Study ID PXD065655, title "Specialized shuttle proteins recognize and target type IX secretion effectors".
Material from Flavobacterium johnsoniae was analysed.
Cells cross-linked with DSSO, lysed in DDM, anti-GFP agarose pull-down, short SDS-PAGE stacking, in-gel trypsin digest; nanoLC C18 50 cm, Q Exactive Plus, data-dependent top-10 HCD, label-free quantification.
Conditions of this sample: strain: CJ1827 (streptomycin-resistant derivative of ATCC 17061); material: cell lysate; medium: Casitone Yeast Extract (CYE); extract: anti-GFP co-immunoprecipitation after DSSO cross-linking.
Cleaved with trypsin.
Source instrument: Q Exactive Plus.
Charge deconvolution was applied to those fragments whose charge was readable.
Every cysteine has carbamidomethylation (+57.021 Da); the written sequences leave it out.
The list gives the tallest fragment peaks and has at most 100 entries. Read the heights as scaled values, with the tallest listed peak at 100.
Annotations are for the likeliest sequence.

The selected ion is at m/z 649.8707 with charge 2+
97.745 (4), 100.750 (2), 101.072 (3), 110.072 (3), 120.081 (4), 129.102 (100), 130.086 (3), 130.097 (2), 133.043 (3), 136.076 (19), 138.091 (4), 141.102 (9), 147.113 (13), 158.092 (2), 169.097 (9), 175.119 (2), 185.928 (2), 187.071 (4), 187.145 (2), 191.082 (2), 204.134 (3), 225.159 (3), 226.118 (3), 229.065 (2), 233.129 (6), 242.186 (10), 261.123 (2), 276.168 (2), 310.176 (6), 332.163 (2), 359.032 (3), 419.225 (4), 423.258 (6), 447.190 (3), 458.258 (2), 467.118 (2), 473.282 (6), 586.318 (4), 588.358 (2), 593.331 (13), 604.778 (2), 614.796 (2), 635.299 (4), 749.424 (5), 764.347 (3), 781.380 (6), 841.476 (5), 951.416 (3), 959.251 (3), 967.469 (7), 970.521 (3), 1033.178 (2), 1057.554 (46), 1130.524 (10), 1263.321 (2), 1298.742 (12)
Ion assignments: y1 +K 147.113, y2 +Y 310.176, y3 +I 423.258, y4 +Y 586.318, y7 +AAI 841.476, y8 +E 970.521, y9 +S 1057.554, y10(2+) +K 593.331, b2 +LK 242.186, b4 +SE 458.258, y1-H2O 129.102, y1-NH3 130.086, b2-NH3 225.159, int AAIY 419.225, imm. Y 136.076
ID: LKSEAAIYIYK
ID confidence: confident
Alternative assignments: none close
PTMs: none | Formula: C62H99N13O17 | Theoretical neutral mass: 1297.7282 Da | Share of listed intensity explained: 60% | Cleavages seen: 8 of 10 | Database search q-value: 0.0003 | Source protein: Thiol-disulfide isomerase or thioredoxin (SAMN05444388_10221, A0A1M5IB72) | Order not shown by the fragments: A5-I7